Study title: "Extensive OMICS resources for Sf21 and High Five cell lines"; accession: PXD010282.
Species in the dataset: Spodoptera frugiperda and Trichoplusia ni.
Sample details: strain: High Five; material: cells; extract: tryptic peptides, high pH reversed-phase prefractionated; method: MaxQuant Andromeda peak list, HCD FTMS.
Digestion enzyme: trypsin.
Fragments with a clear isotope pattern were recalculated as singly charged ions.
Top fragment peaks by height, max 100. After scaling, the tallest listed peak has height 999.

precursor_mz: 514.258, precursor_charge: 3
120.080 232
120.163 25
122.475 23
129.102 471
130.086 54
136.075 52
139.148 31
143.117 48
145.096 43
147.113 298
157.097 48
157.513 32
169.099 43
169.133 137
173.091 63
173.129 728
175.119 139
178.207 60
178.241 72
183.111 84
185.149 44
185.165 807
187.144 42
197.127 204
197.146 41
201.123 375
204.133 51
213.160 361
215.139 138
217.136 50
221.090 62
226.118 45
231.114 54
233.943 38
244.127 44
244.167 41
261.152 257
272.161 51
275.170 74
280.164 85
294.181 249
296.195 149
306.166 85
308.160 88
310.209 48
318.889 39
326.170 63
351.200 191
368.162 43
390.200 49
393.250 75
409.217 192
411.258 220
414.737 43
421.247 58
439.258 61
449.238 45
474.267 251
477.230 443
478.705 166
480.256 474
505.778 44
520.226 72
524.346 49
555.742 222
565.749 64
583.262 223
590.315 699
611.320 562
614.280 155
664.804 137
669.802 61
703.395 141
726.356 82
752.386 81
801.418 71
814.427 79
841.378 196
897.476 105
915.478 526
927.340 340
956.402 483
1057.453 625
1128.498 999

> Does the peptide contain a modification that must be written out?
Yes, record deamidation on N9.

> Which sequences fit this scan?
VLTVATDDN[+0.9840]HGLER
Confidence in the match: 99%

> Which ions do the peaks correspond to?
y1 175.119; a2 185.165; b2 213.160; int TVA 272.161; b3-H2O 296.195; y5++ 306.166; y4 474.267; y8++ 478.705; y9-H2O++ 520.226; y10-H2O++ 555.742; y5 611.320; y11++ 614.280; y12++ 664.804; y6 726.356; y7 841.378; y8 956.402; y9 1057.453; y10 1128.498

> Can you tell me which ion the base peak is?
The peak at m/z 1128.498 is the ion y10, which here means the last 10 residues (ATDDNHGLER), charge 1+.

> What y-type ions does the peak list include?
y1, y4, y5, y6, y7, y8, y9, y10, y11 and y12.